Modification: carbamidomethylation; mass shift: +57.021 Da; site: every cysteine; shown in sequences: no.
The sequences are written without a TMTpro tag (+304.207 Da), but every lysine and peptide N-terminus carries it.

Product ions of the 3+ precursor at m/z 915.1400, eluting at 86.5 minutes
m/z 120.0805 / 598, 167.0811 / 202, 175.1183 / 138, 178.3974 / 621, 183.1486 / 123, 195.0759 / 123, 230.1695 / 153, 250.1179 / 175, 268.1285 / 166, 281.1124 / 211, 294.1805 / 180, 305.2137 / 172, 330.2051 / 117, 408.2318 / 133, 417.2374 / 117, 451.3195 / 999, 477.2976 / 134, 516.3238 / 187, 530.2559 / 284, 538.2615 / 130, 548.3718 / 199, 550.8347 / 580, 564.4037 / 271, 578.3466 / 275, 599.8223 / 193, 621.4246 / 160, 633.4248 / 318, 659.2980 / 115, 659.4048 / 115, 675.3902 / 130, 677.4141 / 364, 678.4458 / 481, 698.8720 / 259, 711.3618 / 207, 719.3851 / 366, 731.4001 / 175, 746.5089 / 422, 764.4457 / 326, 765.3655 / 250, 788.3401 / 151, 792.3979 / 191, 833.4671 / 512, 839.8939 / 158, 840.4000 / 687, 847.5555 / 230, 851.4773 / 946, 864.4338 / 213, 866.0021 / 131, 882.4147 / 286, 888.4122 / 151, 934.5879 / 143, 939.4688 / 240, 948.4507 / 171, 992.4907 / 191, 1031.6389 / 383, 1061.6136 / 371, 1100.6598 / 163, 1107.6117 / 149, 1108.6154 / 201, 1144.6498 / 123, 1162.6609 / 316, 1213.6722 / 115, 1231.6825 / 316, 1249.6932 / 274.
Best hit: TATVSSPLTSPTS[Phospho]PSTLS[Phospho]LK - highly likely, 95%
Modifications: phosphorylation on S13 and phosphorylation on S18
Monoisotopic mass: 2742.3991 Da
Matched intensity: 46%
Bond coverage: 11 of 19
Species: Homo sapiens
Order not fixed by the main ion series: T1-A2, P7-L8, P11-L17
Marked peaks: 451.3195 (y1), 564.4037 (y2), 731.4001 (y3), 477.2976 (b2), 578.3466 (b3), 677.4141 (b4), 764.4457 (b5), 851.4773 (b6), 1061.6136 (b8), 1162.6609 (b9), 1249.6932 (b10), 633.4248 (y3-H3PO4), 746.5089 (y4-H3PO4), 847.5555 (y5-H3PO4), 934.5879 (y6-H3PO4), 1031.6389 (y7-H3PO4), 516.3238 (y7-H3PO4^2), 599.8223 (y8-H3PO4^2), 698.8720 (y10-H3PO4^2), 659.4048 (b4-H2O), 833.4671 (b6-H2O), 1144.6498 (b9-H2O), 1231.6825 (b10-H2O), 305.2137 (intact tag)

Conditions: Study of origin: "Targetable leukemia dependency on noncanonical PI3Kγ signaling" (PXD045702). Species: Homo sapiens. The proteins underwent trypsin digestion. Spectra were acquired by HCD fragmentation; the instrument was Orbitrap Fusion Lumos.